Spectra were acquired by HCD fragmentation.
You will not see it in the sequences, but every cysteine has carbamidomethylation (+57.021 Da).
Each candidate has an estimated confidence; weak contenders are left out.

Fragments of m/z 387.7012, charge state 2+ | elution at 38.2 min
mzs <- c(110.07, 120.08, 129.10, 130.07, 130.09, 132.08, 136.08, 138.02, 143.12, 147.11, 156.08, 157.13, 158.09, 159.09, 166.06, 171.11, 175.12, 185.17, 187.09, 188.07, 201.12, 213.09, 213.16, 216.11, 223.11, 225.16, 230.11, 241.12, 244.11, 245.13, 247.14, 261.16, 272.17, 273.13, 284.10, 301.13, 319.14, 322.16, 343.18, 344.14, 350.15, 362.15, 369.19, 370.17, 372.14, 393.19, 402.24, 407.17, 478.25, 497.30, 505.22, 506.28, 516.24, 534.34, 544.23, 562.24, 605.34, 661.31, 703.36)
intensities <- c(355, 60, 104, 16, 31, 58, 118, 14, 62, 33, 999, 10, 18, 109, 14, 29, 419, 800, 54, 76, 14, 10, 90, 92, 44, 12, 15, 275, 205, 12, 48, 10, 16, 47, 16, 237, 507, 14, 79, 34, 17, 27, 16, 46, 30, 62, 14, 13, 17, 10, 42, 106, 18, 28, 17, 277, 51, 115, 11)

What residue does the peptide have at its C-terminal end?
Histidine (H).

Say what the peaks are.
- y1+ +H, 156.08
- y2+ +Y, 319.14
- y3+ +W, 505.22
- y4+ +G, 562.24
- y5+ +V, 661.31
- b2+ +IV, 213.16
- y2-H2O+, 301.13
- y4-H2O+, 544.23
- a2+, 185.17
- int GW-CO, 216.11
- int GW, 244.11
- int WY-CO, 322.16
- int VGW, 343.18
- int WY, 350.15
- int GWY, 407.17
- imm H, 110.07
- imm Y, 136.08
- imm W, 159.09

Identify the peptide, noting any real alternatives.
IVGWYH
P(correct): 0.95

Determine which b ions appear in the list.
b2.

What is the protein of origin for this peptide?
26S proteasome non-ATPase regulatory subunit 7 (PSMD7, P51665), residues 91 to 96 (shared; other genes: 1).

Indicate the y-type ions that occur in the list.
y1, y2, y3, y4 and y5.